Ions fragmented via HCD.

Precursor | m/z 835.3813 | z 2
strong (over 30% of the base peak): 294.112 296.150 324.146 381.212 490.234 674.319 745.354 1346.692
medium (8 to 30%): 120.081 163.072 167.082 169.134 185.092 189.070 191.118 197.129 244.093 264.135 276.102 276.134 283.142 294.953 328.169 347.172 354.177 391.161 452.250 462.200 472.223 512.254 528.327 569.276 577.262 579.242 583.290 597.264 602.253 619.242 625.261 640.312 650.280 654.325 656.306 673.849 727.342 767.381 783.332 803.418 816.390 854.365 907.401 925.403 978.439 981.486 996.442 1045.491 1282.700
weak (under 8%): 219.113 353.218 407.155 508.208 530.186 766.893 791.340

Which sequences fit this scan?
AFQDYSAAAAPSPVMGS
Est. probability: 99%

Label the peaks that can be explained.
immonium F: 120.081
y2: 163.072
internal PS-H2O: 167.082
internal PV-CO: 169.134
internal PS: 185.092
internal MG: 189.070
a2: 191.118
internal PV: 197.129
b2: 219.113
internal QD: 244.093
y3-H2O: 276.102
internal FQ: 276.134
y3: 294.112
internal PVM: 328.169
b3: 347.172
internal PSPV: 381.212
internal FQD: 391.161
internal QDY: 407.155
b4: 462.200
y5-H2O: 472.223
y5: 490.234
internal PSPVM: 512.254
internal PSPVMG: 569.276
y6: 577.262
a5: 597.264
b5: 625.261
y7-H2O: 656.306
y7: 674.319
y8-H2O: 727.342
y8: 745.354
b7: 783.332
y9: 816.390
b8: 854.365
b9-H2O: 907.401
b9: 925.403
b10-H2O: 978.439
b10: 996.442
y12: 1045.491

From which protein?
Single-stranded DNA-binding protein 4 (SSBP4, Q9BWG4), residues 89 to 105.

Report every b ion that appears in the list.
b2, b3, b4, b5, b7, b8, b9 and b10.

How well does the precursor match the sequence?
Error +1.6 ppm vs. calculated m/z 835.3800.

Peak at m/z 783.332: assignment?
mz=783.332; ion=b7; description=the first 7 residues (AFQDYSA), charge 1+